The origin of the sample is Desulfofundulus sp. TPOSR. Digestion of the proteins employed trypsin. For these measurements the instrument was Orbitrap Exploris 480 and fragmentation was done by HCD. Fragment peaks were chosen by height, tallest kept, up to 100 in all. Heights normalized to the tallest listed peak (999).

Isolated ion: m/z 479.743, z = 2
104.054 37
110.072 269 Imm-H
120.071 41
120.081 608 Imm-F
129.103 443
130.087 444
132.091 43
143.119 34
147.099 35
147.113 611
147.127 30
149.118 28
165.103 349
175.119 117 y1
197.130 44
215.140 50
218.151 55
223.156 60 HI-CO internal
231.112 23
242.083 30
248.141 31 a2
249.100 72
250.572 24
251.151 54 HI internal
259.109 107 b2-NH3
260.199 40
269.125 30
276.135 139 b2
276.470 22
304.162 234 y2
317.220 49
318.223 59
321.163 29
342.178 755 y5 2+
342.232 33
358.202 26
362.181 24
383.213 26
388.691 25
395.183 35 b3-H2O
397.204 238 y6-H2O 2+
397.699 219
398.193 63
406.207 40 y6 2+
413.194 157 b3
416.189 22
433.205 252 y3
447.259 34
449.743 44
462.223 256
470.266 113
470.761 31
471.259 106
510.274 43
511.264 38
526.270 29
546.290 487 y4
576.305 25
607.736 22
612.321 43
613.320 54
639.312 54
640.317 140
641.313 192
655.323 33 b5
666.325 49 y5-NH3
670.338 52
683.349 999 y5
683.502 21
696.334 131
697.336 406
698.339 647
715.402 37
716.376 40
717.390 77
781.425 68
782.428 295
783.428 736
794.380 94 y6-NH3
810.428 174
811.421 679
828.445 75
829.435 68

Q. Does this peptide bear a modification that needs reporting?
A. No, none.

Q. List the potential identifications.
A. FQHIEER [0.99]

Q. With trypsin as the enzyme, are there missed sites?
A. There are none.